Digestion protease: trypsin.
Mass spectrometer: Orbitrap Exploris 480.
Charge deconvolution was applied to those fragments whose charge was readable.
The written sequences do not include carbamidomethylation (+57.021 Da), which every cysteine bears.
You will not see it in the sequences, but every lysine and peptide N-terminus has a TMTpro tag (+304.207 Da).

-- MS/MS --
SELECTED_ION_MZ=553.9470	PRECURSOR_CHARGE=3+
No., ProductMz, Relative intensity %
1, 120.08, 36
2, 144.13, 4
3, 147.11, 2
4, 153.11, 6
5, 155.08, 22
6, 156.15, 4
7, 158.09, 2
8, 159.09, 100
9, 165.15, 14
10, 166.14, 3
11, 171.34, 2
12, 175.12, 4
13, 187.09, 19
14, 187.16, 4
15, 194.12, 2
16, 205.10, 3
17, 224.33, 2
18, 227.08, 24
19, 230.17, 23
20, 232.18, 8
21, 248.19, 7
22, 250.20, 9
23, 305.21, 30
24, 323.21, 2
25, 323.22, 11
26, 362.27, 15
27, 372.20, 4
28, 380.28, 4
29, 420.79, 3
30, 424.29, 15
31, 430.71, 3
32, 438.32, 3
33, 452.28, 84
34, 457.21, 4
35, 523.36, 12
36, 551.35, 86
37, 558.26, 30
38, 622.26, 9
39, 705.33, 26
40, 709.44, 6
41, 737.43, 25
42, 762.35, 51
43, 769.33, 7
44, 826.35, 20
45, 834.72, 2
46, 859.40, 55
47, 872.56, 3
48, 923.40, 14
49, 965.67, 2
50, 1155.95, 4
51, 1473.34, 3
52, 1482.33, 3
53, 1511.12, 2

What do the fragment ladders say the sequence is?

Since the precursor at m/z 553.9470 has charge 3+, its neutral mass is 1658.819 Da.

y ions read from the C-terminal end; the starting point is water plus a proton (19.018):
y1 175.12: +156.10 = R
y ion 622.26: +447.14 = an open gap
y ion 769.33: +147.07 = F
y ion 826.35: +57.02 = G
y ion 923.40: +97.05 = P
Beyond the last y ion, up to the whole peptide (MH+): 736.43 = an open gap

b ions, from the N-terminus, starting at a proton (1.007):
b1 452.28: +451.27 = F with the terminal +304.21
b2 551.35: +99.07 = V
b3 737.43: +186.08 = W

Reading, N- to C-terminus: FVWPGF{447.14}R (unresolved stretches are given as masses).

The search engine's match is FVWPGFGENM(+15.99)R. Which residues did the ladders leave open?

447.14 = GENM(+15.99) (calculated 447.142)
Calculated mass 1658.820 Da; observed 1658.819 Da.

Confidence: 99%
Identified fragments: 120.08 [imm(F)], 155.08 [int PG], 158.09 [y1-NH3], 159.09 [imm(W)], 175.12 [y1], 205.10 [int GF], 305.21 [tag ion], 372.20 [y3-CH4SO], 424.29 [a1], 452.28 [b1], 523.36 [a2], 551.35 [b2], 558.26 [y5-CH4SO], 622.26 [y5], 705.33 [y6-CH4SO], 709.44 [a3], 737.43 [b3], 762.35 [y7-CH4SO], 769.33 [y6], 826.35 [y7], 859.40 [y8-CH4SO], 923.40 [y8]